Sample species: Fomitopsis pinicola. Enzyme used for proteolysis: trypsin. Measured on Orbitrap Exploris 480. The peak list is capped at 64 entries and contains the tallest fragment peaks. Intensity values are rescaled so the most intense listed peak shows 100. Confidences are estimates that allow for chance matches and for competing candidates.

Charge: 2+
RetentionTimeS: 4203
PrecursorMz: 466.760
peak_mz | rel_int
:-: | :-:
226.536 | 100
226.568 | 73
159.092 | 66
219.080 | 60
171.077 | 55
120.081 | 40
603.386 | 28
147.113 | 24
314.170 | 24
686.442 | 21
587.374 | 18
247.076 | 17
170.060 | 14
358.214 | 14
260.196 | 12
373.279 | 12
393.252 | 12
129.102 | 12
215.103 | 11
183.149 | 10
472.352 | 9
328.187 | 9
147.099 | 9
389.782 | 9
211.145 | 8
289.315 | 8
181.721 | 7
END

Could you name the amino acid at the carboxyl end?
K (lysine).

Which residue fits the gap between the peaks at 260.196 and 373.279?
Difference 113.083, in line with leucine or isoleucine (L/I) (residue mass 113.084).

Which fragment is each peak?
y1-H2O = 129.102 | y1 = 147.113 | a2 = 219.080 | b2 = 247.076 | y2 = 260.196 | int VDV = 314.170 | int DVL = 328.187 | y3 = 373.279 | y4 = 472.352 | y5 = 587.374 | y6 = 686.442

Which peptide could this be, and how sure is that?
1. DMVDVLIK - 0.99

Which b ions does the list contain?
b2.

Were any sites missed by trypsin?
Zero.

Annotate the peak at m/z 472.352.
What appears at m/z 472.352 is y4, namely the last 4 residues (VLIK), charge 1+.

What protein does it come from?
V-type proton ATPase subunit C (FOMPIDRAFT_135508, S8EIN5, Fomitopsis schrenkii), residues 126 to 133.